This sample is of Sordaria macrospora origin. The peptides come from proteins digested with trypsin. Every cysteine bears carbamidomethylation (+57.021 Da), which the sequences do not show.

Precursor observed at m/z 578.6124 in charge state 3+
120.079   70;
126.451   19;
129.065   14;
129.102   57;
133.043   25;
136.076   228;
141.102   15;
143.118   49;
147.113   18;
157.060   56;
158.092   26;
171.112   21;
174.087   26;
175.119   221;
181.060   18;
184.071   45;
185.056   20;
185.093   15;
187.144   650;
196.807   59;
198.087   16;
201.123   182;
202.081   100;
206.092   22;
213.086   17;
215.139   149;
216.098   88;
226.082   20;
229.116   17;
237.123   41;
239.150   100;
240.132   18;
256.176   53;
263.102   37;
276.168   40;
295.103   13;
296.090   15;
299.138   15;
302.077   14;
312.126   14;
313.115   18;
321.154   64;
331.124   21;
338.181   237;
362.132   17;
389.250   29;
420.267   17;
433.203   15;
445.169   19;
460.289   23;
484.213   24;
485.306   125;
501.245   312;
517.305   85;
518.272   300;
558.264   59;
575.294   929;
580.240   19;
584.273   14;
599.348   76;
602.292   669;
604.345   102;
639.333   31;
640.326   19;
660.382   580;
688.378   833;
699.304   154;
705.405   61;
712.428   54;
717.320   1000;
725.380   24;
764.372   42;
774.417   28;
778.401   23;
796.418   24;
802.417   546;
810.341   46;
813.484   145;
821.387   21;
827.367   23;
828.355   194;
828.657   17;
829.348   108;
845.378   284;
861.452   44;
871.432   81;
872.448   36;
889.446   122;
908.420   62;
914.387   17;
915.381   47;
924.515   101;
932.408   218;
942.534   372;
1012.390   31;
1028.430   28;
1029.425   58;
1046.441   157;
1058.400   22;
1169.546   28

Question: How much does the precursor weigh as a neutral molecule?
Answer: It is 1732.815 Da, since (m/z − 1.00728) × 3 gives that value.

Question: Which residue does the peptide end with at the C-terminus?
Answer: R = arginine.

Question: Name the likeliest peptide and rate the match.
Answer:
1. VRFDGINSQDTYYR (prob. 99%)

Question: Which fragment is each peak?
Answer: 120.079 b2-NH3 2+, 136.076 immonium Y, 143.118 internal GI-CO, 158.092 y1-NH3, 171.112 internal GI, 174.087 internal NS-CO, 175.119 y1, 184.071 internal NS-H2O, 198.087 internal SQ-H2O, 202.081 internal NS, 216.098 internal SQ, 239.150 b2-NH3, 256.176 b2, 263.102 internal FD, 313.115 internal SQD-H2O, 321.154 y2-NH3, 331.124 internal SQD, 338.181 y2, 445.169 internal NSQD, 484.213 y3-NH3, 501.245 y3, 518.272 b4, 558.264 b5-NH3, 575.294 b5, 602.292 y4, 660.382 a6, 688.378 b6, 699.304 y5-H2O, 717.320 y5, 802.417 b7, 827.367 y6-H2O, 828.355 y6-NH3, 845.378 y6, 861.452 a8, 871.432 b8-H2O, 889.446 b8, 915.381 y7-NH3, 932.408 y7, 1028.430 y8-H2O, 1029.425 y8-NH3, 1046.441 y8

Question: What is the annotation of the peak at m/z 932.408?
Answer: For m/z 932.408, the assignment is y7: the last 7 residues (SQDTYYR), charge 1+.

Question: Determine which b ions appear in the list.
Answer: b2, b4, b5, b6, b7 and b8.

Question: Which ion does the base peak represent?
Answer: m/z 717.320 is identified as y5, representing the last 5 residues (DTYYR), charge 1+.